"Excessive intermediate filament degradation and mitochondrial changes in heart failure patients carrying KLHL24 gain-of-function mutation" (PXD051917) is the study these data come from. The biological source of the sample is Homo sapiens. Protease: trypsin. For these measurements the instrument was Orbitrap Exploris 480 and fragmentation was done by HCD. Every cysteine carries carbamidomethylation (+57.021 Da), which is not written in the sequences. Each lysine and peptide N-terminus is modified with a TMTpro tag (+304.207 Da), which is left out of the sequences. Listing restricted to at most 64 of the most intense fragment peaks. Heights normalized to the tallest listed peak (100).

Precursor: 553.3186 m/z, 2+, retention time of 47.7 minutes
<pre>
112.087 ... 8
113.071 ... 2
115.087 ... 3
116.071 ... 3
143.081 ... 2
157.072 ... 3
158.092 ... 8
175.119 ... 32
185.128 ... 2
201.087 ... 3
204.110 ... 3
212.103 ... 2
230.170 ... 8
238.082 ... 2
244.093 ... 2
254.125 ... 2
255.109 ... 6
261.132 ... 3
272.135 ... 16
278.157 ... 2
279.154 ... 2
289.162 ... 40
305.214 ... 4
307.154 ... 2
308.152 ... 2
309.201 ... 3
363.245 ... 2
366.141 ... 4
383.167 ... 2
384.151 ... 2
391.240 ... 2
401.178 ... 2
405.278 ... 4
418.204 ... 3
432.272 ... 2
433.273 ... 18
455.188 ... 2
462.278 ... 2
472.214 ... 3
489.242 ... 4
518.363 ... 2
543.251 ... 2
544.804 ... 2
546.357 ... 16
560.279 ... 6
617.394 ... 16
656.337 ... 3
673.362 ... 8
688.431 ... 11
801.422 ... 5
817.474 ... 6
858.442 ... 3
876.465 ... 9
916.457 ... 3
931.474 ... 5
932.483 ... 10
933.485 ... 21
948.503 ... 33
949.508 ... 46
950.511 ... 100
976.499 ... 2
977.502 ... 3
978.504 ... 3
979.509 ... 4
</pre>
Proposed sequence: QLAAENR, 99%
Mods: only the fixed ones
Formula: C40[13C]7H81N13[15N]2O15
Monoisotopic mass: 1104.6212 Da
Intensity explained: 40%
Cleavages seen: 6 of 6
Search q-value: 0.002
Source protein: Myosin-9 (MYH9, P35579)
Residues: 861-867
Species: Homo sapiens
Ion assignments:
- immonium R-NH3, 112.087
- y(1)-NH3, 158.092
- y(1), 175.119
- y(2)-NH3, 272.135
- y(2), 289.162
- whole tag, 305.214
- y(3)-NH3, 401.178
- a(1), 405.278
- y(3), 418.204
- b(1), 433.273
- y(4)-NH3, 472.214
- y(4), 489.242
- a(2), 518.363
- y(5)-NH3, 543.251
- parent-NH3^2, 544.804
- b(2), 546.357
- y(5), 560.279
- b(3), 617.394
- y(6)-NH3, 656.337
- y(6), 673.362
- b(4), 688.431
- b(5), 817.474